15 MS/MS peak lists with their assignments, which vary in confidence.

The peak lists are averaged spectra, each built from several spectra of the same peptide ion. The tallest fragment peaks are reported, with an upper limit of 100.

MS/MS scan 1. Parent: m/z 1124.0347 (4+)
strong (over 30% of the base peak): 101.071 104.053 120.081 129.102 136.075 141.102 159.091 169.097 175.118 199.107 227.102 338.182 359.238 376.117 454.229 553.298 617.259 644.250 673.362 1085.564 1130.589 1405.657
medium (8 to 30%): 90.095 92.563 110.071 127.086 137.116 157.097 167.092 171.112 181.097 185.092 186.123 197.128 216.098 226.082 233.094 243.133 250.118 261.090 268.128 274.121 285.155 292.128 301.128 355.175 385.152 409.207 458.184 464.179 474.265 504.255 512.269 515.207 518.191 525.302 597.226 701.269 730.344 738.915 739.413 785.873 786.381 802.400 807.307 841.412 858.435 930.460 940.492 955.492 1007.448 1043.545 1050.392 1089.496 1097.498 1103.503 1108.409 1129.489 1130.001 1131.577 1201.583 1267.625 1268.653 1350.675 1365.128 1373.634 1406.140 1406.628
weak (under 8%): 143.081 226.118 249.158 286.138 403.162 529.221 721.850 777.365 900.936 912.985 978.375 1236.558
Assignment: AAMEDVLKVQDQNQIPELNVYQCGTYQM(ox)HSLQEAQDIAR
Confidence: very strong
Interpreted peaks: 101.071 is Imm-Q, 104.053 is Imm-M, 110.071 is Imm-H, 136.075 is Imm-Y, 143.081 is b2, 175.118 is y1, 274.121 is b3, 338.182 is internal-HSL, 359.238 is y3, 376.117 is internal-MED, 385.152 is b4-H2O, 403.162 is b4, 454.229 is internal-PELN, 474.265 is y4, 518.191 is b5, 553.298 is internal-PELNV, 617.259 is b6, 673.362 is y6, 721.850 is b13++, 730.344 is b7, 777.365 is b14-NH3++, 785.873 is b14++, 802.400 is y7, 841.412 is b8-NH3, 858.435 is b8, 930.460 is y8, 940.492 is b9-NH3, 1043.545 is y9, 1085.564 is b10, 1097.498 is y19-CH4SO++, 1129.489 is y19++, 1130.001 is y19++ 13C, 1130.589 is y10, 1131.577 is y10 13C, 1267.625 is y11, 1350.675 is y12-CH4SO, 1373.634 is y24-CH4SO++, 1405.657 is y24++, 1406.140 is y24++ 13C, 1406.628 is y24++ 13C2

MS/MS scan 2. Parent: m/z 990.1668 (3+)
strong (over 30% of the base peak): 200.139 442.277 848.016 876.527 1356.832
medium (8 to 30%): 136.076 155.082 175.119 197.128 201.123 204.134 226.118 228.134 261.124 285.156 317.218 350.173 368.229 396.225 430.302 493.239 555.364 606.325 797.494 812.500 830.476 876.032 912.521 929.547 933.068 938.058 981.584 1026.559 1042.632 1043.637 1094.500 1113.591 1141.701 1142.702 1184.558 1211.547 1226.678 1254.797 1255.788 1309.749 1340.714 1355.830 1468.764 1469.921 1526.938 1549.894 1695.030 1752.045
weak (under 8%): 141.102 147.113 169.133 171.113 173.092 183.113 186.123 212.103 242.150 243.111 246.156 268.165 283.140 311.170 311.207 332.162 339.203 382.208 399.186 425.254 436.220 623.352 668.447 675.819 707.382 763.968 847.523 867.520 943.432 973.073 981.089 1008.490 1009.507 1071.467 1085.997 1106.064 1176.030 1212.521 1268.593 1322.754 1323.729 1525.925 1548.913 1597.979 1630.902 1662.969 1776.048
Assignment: AGN(deam)DAN(deam)RQELLTTLQN(deam)LSNDELLPVAR
Confidence: strong
Interpreted peaks: 175.119 is y1, 246.156 is y2, 425.254 is y4-NH3, 442.277 is y4, 555.364 is y5, 668.447 is y6, 797.494 is y7, 912.521 is y8, 1026.559 is y9, 1071.467 is b10, 1113.591 is y10, 1184.558 is b11, 1226.678 is y11, 1268.593 is b12-NH3

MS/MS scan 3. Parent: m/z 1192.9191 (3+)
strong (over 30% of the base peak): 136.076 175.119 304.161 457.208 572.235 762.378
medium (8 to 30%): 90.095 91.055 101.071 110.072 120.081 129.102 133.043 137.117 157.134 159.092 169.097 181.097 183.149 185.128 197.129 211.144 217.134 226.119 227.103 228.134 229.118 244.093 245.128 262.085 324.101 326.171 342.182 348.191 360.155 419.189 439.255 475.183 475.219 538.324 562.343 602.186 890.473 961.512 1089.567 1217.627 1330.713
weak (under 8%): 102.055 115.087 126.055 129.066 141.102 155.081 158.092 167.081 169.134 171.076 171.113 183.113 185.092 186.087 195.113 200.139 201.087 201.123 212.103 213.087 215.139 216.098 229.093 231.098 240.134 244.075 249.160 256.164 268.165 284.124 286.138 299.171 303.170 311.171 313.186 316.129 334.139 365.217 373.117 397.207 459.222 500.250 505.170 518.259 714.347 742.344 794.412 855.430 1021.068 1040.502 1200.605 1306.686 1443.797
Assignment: ALYC(cam)TENNPPFDN(deam)GLLNAQLLQQAKPFVDER
Confidence: weak
Alternative assignments: ALYC(cam)TENNPPFDNGLLN(deam)AQLLQQAKPFVDER [very weak]; ALYC(cam)TEN(deam)NPPFDNGLLNAQLLQQAKPFVDER [very weak]; ALYC(cam)TENN(deam)PPFDNGLLNAQLLQQAKPFVDER [very weak]
Positional isomers that this scan does not fully resolve.
Interpreted peaks under the best match: 101.071 is Imm-Q, 102.055 is Imm-E, 120.081 is Imm-F, 133.043 is Imm-C(cam), 136.076 is Imm-Y, 157.134 is a2, 158.092 is y1-NH3, 175.119 is y1, 185.128 is b2, 286.138 is internal-N(deam)GL, 299.171 is internal-LNA, 304.161 is y2, 313.186 is internal-AQL, 342.182 is internal-PPF, 348.191 is b3, 360.155 is internal-PFD, 419.189 is y3, 457.208 is internal-PPFD, 459.222 is internal-PFVD, 475.183 is internal-PFDN(deam), 500.250 is y4-H2O, 505.170 is internal-C(cam)TEN, 518.259 is y4, 572.235 is internal-PPFDN(deam), 762.378 is y6, 890.473 is y7, 961.512 is y8, 1089.567 is y9, 1200.605 is y10-NH3, 1217.627 is y10, 1330.713 is y11, 1443.797 is y12

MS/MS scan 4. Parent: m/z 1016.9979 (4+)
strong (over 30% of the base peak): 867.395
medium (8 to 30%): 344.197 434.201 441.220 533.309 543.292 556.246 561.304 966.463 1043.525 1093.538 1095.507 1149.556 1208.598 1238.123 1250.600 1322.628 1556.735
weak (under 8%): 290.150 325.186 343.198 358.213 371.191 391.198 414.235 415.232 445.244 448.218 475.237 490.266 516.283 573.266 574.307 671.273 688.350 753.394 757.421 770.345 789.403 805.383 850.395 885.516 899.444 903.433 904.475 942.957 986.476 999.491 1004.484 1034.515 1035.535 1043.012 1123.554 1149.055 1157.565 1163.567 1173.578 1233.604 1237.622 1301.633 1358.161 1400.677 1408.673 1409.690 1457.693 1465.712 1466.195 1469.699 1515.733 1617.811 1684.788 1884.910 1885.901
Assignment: AFATGLPVFMVN(deam)TNTWQTSLSLQSFNLEVPVDDHER
Confidence: strong
Alternative assignments: AFATGLPVFMVNTN(deam)TWQTSLSLQSFNLEVPVDDHER [very weak]
Positional isomers that this scan does not fully resolve.
Interpreted peaks under the best match: 290.150 is b3, 343.198 is internal-ATGL, 344.197 is internal-PVF, 391.198 is b4, 434.201 is y7++, 441.220 is y3, 448.218 is b5, 475.237 is internal-PVFM, 533.309 is a6, 543.292 is b6-H2O, 556.246 is y4, 561.304 is b6, 574.307 is internal-PVFMV, 671.273 is y5, 757.421 is b8, 770.345 is y6, 867.395 is y7, 899.444 is y15++, 942.957 is y16++, 966.463 is y8, 999.491 is y17++, 1034.515 is y18-NH3++, 1035.535 is b10, 1043.012 is y18++, 1043.525 is y18++ 13C, 1093.538 is y19++, 1095.507 is y9, 1149.055 is y20-NH3++, 1149.556 is y20-NH3++ 13C, 1157.565 is y20++, 1208.598 is y10, 1250.600 is y21++, 1322.628 is y11, 1358.161 is y23++, 1408.673 is y24++, 1457.693 is y25-NH3++, 1466.195 is y25++, 1469.699 is y12, 1515.733 is y26++, 1556.735 is y13, 1684.788 is y14, 1884.910 is y16, 1885.901 is y16 13C

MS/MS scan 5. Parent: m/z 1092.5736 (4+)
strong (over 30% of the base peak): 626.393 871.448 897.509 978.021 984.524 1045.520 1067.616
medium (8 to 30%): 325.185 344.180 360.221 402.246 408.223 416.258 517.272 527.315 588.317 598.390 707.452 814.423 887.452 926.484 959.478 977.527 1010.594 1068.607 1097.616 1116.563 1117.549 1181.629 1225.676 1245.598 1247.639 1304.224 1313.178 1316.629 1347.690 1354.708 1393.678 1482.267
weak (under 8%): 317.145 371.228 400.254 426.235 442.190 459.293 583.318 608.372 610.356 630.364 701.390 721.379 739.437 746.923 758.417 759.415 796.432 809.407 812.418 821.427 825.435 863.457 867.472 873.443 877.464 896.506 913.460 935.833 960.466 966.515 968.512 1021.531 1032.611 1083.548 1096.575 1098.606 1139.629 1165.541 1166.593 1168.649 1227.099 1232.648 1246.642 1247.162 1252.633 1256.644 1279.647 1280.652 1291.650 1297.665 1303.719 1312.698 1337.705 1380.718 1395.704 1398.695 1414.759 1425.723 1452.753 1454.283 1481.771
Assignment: AGRPVLISTGDKDMAQLVTPN(deam)ITLIN(deam)TMTN(deam)TILGPEEVVNK
Confidence: strong
Interpreted peaks: 360.221 is y3, 459.293 is y4, 588.317 is y5, 707.452 is b7, 721.379 is b14++, 796.432 is y7-H2O, 812.418 is b16-NH3++, 814.423 is y7, 871.448 is y8, 877.464 is b17++, 966.515 is y9-H2O, 968.512 is b19-H2O++, 977.527 is b19++, 978.021 is b19++ 13C, 984.524 is y9, 1021.531 is y38++++, 1067.616 is b11, 1068.607 is b11 13C, 1083.548 is b21++, 1097.616 is y10, 1098.606 is y10 13C, 1181.629 is y11-NH3, 1247.162 is b24++, 1303.719 is b25++, 1304.224 is b25++ 13C, 1414.759 is y13

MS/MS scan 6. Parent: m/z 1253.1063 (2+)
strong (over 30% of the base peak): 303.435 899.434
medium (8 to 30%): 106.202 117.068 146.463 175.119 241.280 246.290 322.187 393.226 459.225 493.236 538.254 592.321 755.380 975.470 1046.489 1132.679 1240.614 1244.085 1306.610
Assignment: AGMTINPTNWLM(ox)LFGSYAQAFR
Confidence: strong
Interpreted peaks: 175.119 is y1, 322.187 is y2, 393.226 is y3, 592.321 is y5, 755.380 is y6, 899.434 is y8, 1046.489 is y9, 1244.085 is parent-H2O++, 1306.610 is y11

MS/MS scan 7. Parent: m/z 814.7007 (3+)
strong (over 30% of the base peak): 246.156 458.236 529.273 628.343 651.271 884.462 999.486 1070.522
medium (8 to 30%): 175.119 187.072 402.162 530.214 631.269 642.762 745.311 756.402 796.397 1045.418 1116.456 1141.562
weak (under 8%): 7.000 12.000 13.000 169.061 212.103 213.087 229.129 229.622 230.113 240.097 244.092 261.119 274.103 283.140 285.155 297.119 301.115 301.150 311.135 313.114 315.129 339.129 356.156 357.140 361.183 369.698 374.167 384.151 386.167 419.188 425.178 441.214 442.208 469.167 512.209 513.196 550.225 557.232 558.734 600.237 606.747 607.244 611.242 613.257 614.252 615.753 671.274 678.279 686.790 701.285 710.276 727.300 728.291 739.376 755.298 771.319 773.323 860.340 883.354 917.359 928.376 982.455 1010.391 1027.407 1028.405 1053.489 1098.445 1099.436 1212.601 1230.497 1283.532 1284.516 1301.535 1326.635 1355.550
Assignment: ADSGAQTNN(deam)GQANAAADAGQVAPDAR
Confidence: very strong
Interpreted peaks: 169.061 is b2-H2O, 175.119 is y1, 187.072 is b2, 212.103 is internal-QT-H2O, 213.087 is internal-PD, 229.129 is y2-NH3, 229.622 is y4++, 230.113 is internal-QT, 244.092 is internal-DAG, 246.156 is y2, 274.103 is b3, 283.140 is internal-AQT-H2O, 285.155 is internal-GQV, 301.115 is internal-N(deam)GQ, 301.150 is internal-AQT, 313.114 is b4-H2O, 315.129 is internal-ADAG, 361.183 is y3, 369.698 is y7-H2O++, 374.167 is a5, 384.151 is b5-H2O, 402.162 is b5, 441.214 is y4-NH3, 458.236 is y4, 512.209 is b6-H2O, 513.196 is b6-NH3, 529.273 is y5, 613.257 is b7-H2O, 614.252 is b7-H2O 13C, 628.343 is y6, 631.269 is b7, 727.300 is b8-H2O, 728.291 is b8-NH3, 739.376 is y7-NH3, 745.311 is b8, 756.402 is y7, 796.397 is y8-NH3, 860.340 is b9, 884.462 is y9, 917.359 is b10, 982.455 is y10-NH3, 999.486 is y10, 1027.407 is b11-H2O, 1045.418 is b11, 1053.489 is y11-NH3, 1070.522 is y11, 1098.445 is b12-H2O, 1099.436 is b12-NH3, 1116.456 is b12, 1141.562 is y12, 1212.601 is y13, 1230.497 is b13, 1283.532 is b14-H2O, 1284.516 is b14-NH3, 1301.535 is b14, 1326.635 is y14, 1355.550 is b15-NH3

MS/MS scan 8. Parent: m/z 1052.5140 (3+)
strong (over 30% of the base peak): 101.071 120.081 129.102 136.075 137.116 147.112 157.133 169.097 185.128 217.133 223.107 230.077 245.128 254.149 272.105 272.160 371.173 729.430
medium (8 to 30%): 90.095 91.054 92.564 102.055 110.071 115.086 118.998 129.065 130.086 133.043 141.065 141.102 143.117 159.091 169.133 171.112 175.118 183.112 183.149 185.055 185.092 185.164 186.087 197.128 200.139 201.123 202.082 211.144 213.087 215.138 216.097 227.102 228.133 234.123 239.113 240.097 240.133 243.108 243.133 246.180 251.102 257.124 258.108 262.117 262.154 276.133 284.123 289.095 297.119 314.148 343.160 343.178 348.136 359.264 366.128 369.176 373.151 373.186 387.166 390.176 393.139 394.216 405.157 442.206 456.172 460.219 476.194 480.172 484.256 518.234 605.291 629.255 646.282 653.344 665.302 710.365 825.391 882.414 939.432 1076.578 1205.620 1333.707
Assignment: ALSYN(deam)NIADTDAALEC(cam)VKEFAEPACVIVK
Confidence: weak
Alternative assignments: ALSYNN(deam)IADTDAALEC(cam)VKEFAEPACVIVK [weak]
Positional isomers that this scan does not fully resolve.
Interpreted peaks under the best match: 102.055 is Imm-E, 120.081 is Imm-F, 129.102 is y1-H2O, 130.086 is y1-NH3, 133.043 is Imm-C(cam), 136.075 is Imm-Y, 147.112 is y1, 157.133 is a2, 185.128 is b2, 246.180 is y2, 254.149 is b3-H2O, 258.108 is internal-DAA, 272.105 is internal-PAC, 272.160 is b3, 343.160 is internal-N(deam)NI, 359.264 is y3, 366.128 is internal-SYN(deam), 369.176 is internal-AEPA, 371.173 is internal-PACV, 393.139 is internal-YN(deam)N, 480.172 is internal-SYN(deam)N, 484.256 is internal-PACVI, 646.282 is b6-H2O, 729.430 is y7, 1076.578 is y10, 1205.620 is y11, 1333.707 is y12

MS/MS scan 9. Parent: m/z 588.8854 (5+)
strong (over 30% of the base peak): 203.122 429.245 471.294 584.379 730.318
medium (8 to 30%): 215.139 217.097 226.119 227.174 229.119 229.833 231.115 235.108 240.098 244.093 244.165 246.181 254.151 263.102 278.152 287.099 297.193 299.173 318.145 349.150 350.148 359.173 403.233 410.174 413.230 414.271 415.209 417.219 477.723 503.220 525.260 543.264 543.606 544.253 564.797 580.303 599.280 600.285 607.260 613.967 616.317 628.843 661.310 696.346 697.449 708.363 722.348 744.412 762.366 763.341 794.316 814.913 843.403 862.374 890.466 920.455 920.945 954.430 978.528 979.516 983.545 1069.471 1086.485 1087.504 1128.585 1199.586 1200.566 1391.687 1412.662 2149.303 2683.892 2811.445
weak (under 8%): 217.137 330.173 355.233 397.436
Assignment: ANLPGYLGNC(cam)HSSGTVILDQLGEEHMK
Confidence: strong
Interpreted peaks: 278.152 is y2, 299.173 is b3, 415.209 is y3, 477.723 is y8-NH3++, 544.253 is y4, 599.280 is b11++, 600.285 is y10++, 616.317 is b6, 730.318 is y6, 843.403 is y7, 954.430 is y8-NH3, 1069.471 is y9-NH3, 1086.485 is y9, 1087.504 is y9 13C, 1199.586 is y10

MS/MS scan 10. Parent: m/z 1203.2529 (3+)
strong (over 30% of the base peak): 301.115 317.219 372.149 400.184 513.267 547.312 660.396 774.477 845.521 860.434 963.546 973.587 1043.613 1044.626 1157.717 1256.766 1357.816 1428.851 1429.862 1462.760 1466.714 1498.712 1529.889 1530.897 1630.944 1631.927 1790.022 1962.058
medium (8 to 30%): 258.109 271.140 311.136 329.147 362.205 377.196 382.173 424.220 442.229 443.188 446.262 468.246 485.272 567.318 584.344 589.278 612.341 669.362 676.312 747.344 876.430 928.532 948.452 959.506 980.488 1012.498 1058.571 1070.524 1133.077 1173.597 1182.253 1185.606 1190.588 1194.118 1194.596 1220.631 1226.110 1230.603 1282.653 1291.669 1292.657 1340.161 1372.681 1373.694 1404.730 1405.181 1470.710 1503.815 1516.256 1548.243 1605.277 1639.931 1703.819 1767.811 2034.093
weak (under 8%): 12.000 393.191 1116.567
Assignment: AAGAELVGMEDLADQIKKGEM(ox)NFDVVIASPDAMR
Confidence: very strong
Interpreted peaks: 258.109 is internal-GAE, 271.140 is b4, 329.147 is internal-AGAE, 377.196 is y3, 382.173 is b5-H2O, 400.184 is b5, 485.272 is a6, 513.267 is b6, 584.344 is a7, 589.278 is y5, 612.341 is b7, 669.362 is b8, 676.312 is y6, 747.344 is y7, 860.434 is y8, 948.452 is y17++, 959.506 is y9, 1012.498 is y18++, 1058.571 is y10, 1133.077 is y20++, 1173.597 is y11, 1190.588 is y21++, 1194.118 is y22-CH4SO++, 1226.110 is y22++, 1282.653 is y23++, 1340.161 is y24++, 1466.714 is b28++, 1498.712 is y27++, 1516.256 is y28-CH4SO++, 1548.243 is y28++, 1703.819 is y16-CH4SO, 1767.811 is y16

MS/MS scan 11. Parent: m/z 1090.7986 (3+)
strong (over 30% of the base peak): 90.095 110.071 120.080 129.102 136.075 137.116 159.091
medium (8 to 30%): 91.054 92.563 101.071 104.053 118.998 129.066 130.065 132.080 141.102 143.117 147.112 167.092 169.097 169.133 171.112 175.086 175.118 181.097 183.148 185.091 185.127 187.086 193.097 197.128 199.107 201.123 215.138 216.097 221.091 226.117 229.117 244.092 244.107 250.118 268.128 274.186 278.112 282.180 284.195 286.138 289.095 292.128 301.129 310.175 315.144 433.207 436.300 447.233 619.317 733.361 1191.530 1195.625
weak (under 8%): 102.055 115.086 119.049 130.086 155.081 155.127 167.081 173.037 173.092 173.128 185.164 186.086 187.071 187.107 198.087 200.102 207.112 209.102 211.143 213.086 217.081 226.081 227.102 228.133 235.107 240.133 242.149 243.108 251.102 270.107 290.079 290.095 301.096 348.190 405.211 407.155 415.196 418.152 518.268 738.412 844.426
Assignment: AGWCADYN(deam)EPTSFLNTM(ox)LSNSSMNTAHYK
Confidence: very weak
Alternative assignments: AGWCADYNEPTSFLNTM(ox)LSN(deam)SSMNTAHYK [very weak]; AGWCADYNEPTSFLN(deam)TM(ox)LSNSSMNTAHYK [very weak]; AGWCADYNEPTSFLN(deam)TMLSNSSM(ox)NTAHYK [very weak]
Positional isomers that this scan does not fully resolve.
Interpreted peaks under the best match: 101.071 is a2, 102.055 is Imm-E, 104.053 is Imm-M, 110.071 is Imm-H, 120.080 is Imm-F, 129.066 is b2, 129.102 is y1-H2O, 130.086 is y1-NH3, 136.075 is Imm-Y, 147.112 is y1, 159.091 is Imm-W, 268.128 is internal-PTS-H2O, 286.138 is internal-PTS, 290.079 is internal-CAD, 310.175 is y2, 315.144 is b3, 348.190 is internal-SFL, 418.152 is b4, 433.207 is internal-PTSF, 447.233 is y3, 518.268 is y4, 619.317 is y5, 733.361 is y6

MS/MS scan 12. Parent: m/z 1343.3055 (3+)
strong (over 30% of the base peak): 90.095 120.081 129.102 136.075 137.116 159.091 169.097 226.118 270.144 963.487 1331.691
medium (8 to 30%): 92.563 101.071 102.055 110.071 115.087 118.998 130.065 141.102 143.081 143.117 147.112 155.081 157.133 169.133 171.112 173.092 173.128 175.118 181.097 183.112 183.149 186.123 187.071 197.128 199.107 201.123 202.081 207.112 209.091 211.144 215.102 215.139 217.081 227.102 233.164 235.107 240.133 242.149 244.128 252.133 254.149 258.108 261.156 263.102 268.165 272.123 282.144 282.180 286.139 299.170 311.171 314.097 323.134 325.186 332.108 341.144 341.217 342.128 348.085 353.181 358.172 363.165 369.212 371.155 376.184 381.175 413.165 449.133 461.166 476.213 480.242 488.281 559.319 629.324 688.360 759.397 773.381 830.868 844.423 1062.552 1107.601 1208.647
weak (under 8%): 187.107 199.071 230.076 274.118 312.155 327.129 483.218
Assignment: AADN(deam)KKPVNSWTCEDFLAVDESFQPTAVGFAEALNNK
Confidence: moderate
Alternative assignments: AADNKKPVN(deam)SWTCEDFLAVDESFQPTAVGFAEALNNK [very weak]
Positional isomers that this scan does not fully resolve.
Interpreted peaks under the best match: 101.071 is Imm-Q, 102.055 is Imm-E, 115.087 is a2, 120.081 is Imm-F, 129.102 is y1-H2O, 143.081 is b2, 147.112 is y1, 159.091 is Imm-W, 244.128 is y2-NH3, 252.133 is internal-PTA-H2O, 258.108 is b3, 261.156 is y2, 270.144 is internal-PTA, 272.123 is internal-AEA, 286.139 is internal-AVD, 299.170 is internal-ALN, 311.171 is internal-PVN, 314.097 is internal-DES-H2O, 332.108 is internal-DES, 348.085 is internal-CED, 358.172 is y3-NH3, 363.165 is internal-SFQ, 369.212 is internal-PTAV, 376.184 is internal-DFL, 449.133 is internal-TCED, 483.218 is b5-H2O, 488.281 is y4, 559.319 is y5, 629.324 is b6, 688.360 is y6, 759.397 is y7, 830.868 is b15++, 963.487 is y9, 1062.552 is y10, 1331.691 is y13

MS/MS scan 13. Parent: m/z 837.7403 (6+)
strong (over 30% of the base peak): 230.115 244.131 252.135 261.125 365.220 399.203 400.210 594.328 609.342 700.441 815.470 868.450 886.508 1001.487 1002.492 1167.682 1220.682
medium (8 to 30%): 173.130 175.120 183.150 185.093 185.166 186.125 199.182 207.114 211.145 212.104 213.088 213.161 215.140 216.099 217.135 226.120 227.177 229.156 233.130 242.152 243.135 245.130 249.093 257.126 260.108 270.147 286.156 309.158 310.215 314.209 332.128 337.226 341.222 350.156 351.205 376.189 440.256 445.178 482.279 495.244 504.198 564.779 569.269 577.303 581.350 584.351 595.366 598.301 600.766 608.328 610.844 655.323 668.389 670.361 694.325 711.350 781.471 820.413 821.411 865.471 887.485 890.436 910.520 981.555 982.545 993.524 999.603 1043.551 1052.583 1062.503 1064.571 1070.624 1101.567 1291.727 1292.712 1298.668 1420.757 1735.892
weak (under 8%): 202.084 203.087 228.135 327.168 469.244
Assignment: AAPAASFPVM(ox)QQAYAAPMMQQPAQSN(deam)AAAPATVPSMEAPAAAEISGHIVR
Confidence: very weak
Alternative assignments: AAPAASFPVMQQAYAAPM(ox)MQQPAQSN(deam)AAAPATVPSMEAPAAAEISGHIVR [very weak]; AAPAASFPVMQQAYAAPMM(ox)QQPAQSN(deam)AAAPATVPSMEAPAAAEISGHIVR [very weak]
Positional isomers that this scan does not fully resolve.
Interpreted peaks under the best match: 175.120 is y1, 469.244 is b6, 482.279 is y9-H2O++, 581.350 is y5, 598.301 is b7-H2O, 610.844 is y12++, 668.389 is y6, 781.471 is y7, 868.450 is y17++, 910.520 is y8, 981.555 is y9, 982.545 is y9 13C, 1043.551 is y21-H2O++, 1052.583 is y10, 1220.682 is y12, 1291.727 is y13, 1292.712 is y13 13C, 1420.757 is y14, 1735.892 is y17

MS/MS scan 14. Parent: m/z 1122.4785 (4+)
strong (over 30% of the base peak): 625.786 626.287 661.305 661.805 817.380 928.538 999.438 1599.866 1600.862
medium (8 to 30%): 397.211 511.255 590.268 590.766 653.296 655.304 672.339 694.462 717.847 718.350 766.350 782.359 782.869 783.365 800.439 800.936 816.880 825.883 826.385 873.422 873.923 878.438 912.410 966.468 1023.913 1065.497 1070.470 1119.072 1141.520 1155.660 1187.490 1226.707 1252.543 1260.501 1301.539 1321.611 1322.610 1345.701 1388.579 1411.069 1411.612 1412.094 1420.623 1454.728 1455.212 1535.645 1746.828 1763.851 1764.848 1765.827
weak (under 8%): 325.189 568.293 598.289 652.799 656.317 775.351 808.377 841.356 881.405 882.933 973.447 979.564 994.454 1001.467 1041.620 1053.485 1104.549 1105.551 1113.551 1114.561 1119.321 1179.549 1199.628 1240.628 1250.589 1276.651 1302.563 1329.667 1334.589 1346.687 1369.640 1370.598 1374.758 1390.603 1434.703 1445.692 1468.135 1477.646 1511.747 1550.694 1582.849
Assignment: AKDGEHQTVM(ox)MGWTGDNGDPDNFFATLFSC(cam)AASEQGSNYSK
Confidence: weak
Alternative assignments: AKDGEHQTVMM(ox)GWTGDNGDPDNFFATLFSC(cam)AASEQGSNYSK [weak]
Positional isomers that this scan does not fully resolve.
Interpreted peaks under the best match: 397.211 is y3, 511.255 is y4, 598.289 is y5, 655.304 is y6, 656.317 is y6 13C, 766.350 is b7, 783.365 is y7, 912.410 is y8, 966.468 is b9, 999.438 is y9, 1023.913 is b19++, 1070.470 is y10, 1141.520 is y11, 1260.501 is b23++, 1301.539 is b12, 1302.563 is b12 13C, 1370.598 is y13-H2O, 1388.579 is y13, 1411.069 is b26-H2O++, 1411.612 is b26-NH3++, 1412.094 is b26-NH3++ 13C, 1468.135 is b27-NH3++, 1535.645 is y14

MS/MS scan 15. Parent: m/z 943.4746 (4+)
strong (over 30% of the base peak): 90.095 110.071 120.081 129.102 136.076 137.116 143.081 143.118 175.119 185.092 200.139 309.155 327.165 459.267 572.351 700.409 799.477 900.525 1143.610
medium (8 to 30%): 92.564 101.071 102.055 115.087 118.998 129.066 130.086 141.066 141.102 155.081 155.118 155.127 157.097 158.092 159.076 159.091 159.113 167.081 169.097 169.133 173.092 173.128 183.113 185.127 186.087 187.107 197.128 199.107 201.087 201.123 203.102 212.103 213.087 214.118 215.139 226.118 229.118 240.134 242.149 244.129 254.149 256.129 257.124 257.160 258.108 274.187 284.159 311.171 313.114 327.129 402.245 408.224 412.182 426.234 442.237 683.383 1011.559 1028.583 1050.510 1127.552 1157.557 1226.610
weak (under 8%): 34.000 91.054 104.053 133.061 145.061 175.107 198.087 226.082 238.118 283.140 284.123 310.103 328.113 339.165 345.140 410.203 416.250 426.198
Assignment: AATTVN(deam)GGTVHFKGEVVNAACAVDAGSVDQTVQLGQVR
Confidence: moderate
Alternative assignments: AATTVNGGTVHFKGEVVN(deam)AACAVDAGSVDQTVQLGQVR [very weak]
Positional isomers that this scan does not fully resolve.
Interpreted peaks under the best match: 101.071 is Imm-Q, 102.055 is Imm-E, 110.071 is Imm-H, 115.087 is a2, 120.081 is Imm-F, 129.066 is internal-AG, 141.066 is internal-GT-H2O, 143.081 is b2, 145.061 is internal-GS, 155.081 is internal-AT-H2O, 158.092 is y1-NH3, 159.076 is internal-GT, 159.113 is internal-SV-CO, 169.097 is internal-SV-H2O, 173.092 is internal-AT, 173.128 is internal-TV-CO, 175.107 is internal-TT-CO, 175.119 is y1, 183.113 is internal-TV-H2O, 185.092 is internal-TT-H2O, 186.087 is internal-NA, 187.107 is internal-SV, 201.123 is internal-TV, 203.102 is internal-TT, 214.118 is internal-VN, 226.118 is b3-H2O, 229.118 is internal-EV, 242.149 is internal-QL, 244.129 is b3, 257.124 is internal-NAA, 257.160 is y2-NH3, 274.187 is y2, 327.129 is internal-DQT-H2O, 327.165 is b4-H2O, 345.140 is internal-DQT, 402.245 is y3, 426.234 is b5-H2O, 442.237 is y4-NH3, 459.267 is y4, 572.351 is y5, 683.383 is y6-NH3, 700.409 is y6, 799.477 is y7, 900.525 is y8, 1011.559 is y9-NH3, 1028.583 is y9, 1050.510 is b22++, 1143.610 is y10, 1157.557 is b12

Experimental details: The biological material was derived from Escherichia coli. Fragmentation = HCD.